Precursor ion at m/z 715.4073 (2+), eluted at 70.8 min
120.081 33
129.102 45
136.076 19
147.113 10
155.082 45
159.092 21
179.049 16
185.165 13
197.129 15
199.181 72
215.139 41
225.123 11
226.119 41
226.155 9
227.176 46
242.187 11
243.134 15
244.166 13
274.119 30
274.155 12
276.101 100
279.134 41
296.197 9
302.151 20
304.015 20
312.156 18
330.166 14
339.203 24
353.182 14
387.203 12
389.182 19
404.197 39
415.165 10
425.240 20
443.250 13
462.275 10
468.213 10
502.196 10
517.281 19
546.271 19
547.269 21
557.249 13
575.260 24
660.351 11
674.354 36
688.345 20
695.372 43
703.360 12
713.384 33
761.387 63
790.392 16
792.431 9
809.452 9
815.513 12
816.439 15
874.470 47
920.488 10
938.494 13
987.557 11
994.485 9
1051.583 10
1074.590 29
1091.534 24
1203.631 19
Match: LLESLISPDCVLK
Match probability: 99%
Other candidates: none close
Mods: none
Precursor mass error: +7.2 ppm
Intensity explained: 32%
Bonds covered: 8 of 12
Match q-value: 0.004
Protein match: NACHT, LRR and PYD domains-containing protein 11 (NLRP11, P59045)
Observed mass: 1428.800 Da
Residues the ladder does not order: P8-D9, C10-L12
Fragment matches: a2 = 199.181; y7 = 761.387; y8 = 874.470; b2 = 227.176; y1-H2O = 129.102; y6 = 674.354; y10 = 1074.590; b4-H2O = 425.240; y11 = 1203.631; int LES-H2O = 312.156; int LES = 330.166; b4 = 443.250; y2-H2O = 242.187; y9 = 987.557; y4 = 462.275; int PDCV = 415.165; y1 = 147.113

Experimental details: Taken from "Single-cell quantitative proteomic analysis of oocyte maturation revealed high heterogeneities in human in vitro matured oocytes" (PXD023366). Taxonomy: Homo sapiens. Single oocytes lysed in RapiGest, reduced with DTT, alkylated with iodoacetamide, digested with trypsin, desalted on StageTips; label-free LC-MS/MS on a Q Exactive HF. Sample conditions: material: oocyte (single cell); time: germinal vesicle stage; treatment: none (immature). Proteolysis was carried out with trypsin. Instrument: Q Exactive HF, HCD.